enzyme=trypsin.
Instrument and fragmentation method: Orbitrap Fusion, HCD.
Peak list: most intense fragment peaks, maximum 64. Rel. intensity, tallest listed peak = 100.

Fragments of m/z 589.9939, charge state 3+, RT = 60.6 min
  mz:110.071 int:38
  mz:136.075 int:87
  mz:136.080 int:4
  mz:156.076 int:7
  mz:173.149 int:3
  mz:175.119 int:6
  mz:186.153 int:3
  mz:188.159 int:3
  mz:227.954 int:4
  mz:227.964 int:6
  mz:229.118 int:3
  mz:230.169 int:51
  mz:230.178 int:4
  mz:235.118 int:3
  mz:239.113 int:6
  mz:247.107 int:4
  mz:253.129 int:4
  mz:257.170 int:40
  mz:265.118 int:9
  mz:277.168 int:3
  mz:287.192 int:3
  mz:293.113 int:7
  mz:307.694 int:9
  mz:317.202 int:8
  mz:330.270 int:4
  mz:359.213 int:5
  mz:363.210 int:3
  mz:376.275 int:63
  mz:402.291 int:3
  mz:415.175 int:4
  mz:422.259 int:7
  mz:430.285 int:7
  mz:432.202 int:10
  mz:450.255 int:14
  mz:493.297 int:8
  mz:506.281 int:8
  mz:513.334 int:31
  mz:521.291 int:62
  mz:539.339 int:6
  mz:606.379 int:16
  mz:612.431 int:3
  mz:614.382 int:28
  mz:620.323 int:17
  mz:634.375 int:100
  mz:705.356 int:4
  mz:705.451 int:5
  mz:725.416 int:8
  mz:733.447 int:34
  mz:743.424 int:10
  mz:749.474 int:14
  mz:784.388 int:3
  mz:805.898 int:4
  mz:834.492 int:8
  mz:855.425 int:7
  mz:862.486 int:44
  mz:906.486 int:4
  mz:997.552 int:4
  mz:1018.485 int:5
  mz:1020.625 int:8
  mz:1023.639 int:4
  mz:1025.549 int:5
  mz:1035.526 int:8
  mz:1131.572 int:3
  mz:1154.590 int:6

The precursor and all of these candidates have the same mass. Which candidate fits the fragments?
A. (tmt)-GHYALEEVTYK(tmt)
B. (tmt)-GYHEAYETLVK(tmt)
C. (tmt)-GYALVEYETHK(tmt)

C, which is (tmt)-GYALVEYETHK(tmt). A count of matched b and y ions gives 4 for A, 3 for B and 16 for C.

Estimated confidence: 99%
Peak labels:
immonium H 110.071
immonium Y 136.075
int(VE) 229.118
cleaved tag 230.169
int(TH) 239.113
y2++ 257.170
int(EY-CO) 265.118
b1+ 287.192
int(EY) 293.113
y3++ 307.694
y4-H2O++ 363.210
y1+ 376.275
a2+ 422.259
b2+ 450.255
a3+ 493.297
y2+ 513.334
b3+ 521.291
a4+ 606.379
y3+ 614.382
b4+ 634.375
a5+ 705.451
y4-H2O+ 725.416
b5+ 733.447
y4+ 743.424
a6+ 834.492
b6+ 862.486
y5+ 906.486
a7+ 997.552
b7+ 1025.549
y6+ 1035.526
b8+ 1154.590